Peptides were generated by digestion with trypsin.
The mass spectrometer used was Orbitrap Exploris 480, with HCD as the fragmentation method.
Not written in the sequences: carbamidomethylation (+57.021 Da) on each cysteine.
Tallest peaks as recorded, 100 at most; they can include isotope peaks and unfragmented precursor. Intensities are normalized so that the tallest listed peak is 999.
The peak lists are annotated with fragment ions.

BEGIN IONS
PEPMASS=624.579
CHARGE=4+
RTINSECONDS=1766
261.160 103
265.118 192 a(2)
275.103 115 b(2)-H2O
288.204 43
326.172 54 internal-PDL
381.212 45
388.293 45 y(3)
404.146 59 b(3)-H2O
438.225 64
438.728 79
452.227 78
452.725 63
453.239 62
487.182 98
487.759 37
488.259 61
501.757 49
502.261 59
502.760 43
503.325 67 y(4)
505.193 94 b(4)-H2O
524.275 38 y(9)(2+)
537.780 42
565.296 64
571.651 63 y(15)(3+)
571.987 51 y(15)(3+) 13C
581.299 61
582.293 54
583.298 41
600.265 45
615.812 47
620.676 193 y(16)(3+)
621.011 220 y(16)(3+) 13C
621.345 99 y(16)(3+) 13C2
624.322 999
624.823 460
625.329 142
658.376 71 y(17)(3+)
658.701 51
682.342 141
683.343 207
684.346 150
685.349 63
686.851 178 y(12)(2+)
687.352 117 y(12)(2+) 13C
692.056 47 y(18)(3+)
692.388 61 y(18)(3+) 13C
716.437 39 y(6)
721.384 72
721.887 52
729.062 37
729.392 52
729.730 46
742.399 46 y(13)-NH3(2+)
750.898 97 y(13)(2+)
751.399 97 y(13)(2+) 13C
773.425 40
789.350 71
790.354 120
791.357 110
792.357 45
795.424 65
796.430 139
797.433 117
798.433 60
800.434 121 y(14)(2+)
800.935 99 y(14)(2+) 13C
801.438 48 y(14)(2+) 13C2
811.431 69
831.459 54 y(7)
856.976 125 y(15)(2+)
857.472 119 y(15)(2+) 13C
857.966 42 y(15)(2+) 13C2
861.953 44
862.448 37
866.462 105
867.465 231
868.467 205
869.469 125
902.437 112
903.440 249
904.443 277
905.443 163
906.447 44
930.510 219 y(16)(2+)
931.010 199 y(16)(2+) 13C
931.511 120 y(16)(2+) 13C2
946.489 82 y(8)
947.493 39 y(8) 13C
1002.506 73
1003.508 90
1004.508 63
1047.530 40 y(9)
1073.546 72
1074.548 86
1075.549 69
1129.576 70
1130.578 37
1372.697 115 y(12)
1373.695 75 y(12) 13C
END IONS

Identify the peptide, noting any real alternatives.
EYETIFLVKPDLTDDNVDKLK (0.99)
Likely also present: FTGRPDDLVALTEAYAK, charge 3, m/z 622.99; its peaks: y(3) = 381.212, y(6) = 682.342, b(7) = 789.350, y(7) = 795.424, y(8) = 866.462, b(8) = 902.437